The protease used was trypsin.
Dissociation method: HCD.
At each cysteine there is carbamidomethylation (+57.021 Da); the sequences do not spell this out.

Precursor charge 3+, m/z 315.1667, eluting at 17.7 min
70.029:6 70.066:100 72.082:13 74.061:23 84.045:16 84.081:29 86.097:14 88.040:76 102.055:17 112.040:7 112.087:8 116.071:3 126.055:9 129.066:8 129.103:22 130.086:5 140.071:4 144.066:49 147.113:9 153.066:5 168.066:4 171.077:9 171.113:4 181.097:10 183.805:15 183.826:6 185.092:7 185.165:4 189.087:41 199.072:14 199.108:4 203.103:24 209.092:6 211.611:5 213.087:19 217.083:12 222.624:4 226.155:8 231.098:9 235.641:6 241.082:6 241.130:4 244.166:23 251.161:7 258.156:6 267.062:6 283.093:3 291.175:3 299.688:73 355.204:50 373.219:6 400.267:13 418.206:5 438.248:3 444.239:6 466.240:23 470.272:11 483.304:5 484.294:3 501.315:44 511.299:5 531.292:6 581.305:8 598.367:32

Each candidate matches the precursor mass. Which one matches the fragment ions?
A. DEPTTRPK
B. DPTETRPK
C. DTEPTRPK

Final answer: C, DTEPTRPK. Match counts for b and y ions: 6 for A, 7 for B and 9 for C.

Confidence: 99%
Interpreted peaks: {"70.066": "P immonium", "74.061": "y1²⁺", "84.045": "E-H2O immonium", "84.081": "K-NH3 immonium", "88.040": "a1", "102.055": "E immonium", "112.087": "R-NH3 immonium", "129.103": "y1-H2O", "130.086": "y1-NH3", "147.113": "y1", "171.113": "int PT-CO", "181.097": "int PT-H2O", "189.087": "a2", "199.072": "b2-H2O", "199.108": "int PT", "203.103": "int TE-CO", "213.087": "int TE-H2O", "217.083": "b2", "226.155": "y2-H2O", "231.098": "int TE", "244.166": "y2", "251.161": "y4²⁺", "258.156": "int TR", "291.175": "y5-NH3²⁺", "299.688": "y5²⁺", "355.204": "y6-H2O²⁺", "400.267": "y3", "483.304": "y4-H2O", "501.315": "y4", "598.367": "y5"}